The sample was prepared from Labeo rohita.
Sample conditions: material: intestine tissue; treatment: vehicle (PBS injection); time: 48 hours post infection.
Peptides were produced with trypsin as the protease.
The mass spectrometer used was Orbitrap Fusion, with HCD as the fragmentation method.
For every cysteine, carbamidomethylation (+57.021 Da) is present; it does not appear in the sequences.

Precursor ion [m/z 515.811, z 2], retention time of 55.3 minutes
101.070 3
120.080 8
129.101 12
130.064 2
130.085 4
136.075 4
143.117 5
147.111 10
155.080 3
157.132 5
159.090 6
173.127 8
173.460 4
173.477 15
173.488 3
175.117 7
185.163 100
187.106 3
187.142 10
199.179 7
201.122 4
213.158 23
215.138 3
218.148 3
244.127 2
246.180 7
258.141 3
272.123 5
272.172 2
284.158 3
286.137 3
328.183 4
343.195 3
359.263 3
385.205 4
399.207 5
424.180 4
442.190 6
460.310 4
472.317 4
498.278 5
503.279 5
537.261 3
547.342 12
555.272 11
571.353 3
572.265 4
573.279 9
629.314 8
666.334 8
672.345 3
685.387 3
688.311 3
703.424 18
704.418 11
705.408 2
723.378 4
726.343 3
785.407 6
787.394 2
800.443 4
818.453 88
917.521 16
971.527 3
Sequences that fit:
- LVDGVSTLVK (99%)
Modifications: none | Molecular formula: C46H83N11O15 | Monoisotopic mass: 1029.6070 Da | Share of listed intensity explained: 62% | Bond coverage: 9 of 9 | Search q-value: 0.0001 | Protein match: Unconventional myosin-Ic-like isoform X1 (ROHU_011881, A0A498LHU8) | Precursor neutral mass: 1029.607 Da | Order not fixed by the main ion series: none
Fragment assignments: y1-H2O (129.10), y1-NH3 (130.09), y1 (147.11), a2 (185.16), internal VS (187.11), internal TL-CO (187.14), b2 (213.16), internal TL (215.14), internal GVS (244.13), y2 (246.18), internal VDG (272.12), b3 (328.18), y3 (359.26), b4 (385.21), y4 (460.31), y5 (547.34), b7 (672.35), y7 (703.42), y8-H2O (800.44), y8 (818.45), y9 (917.52)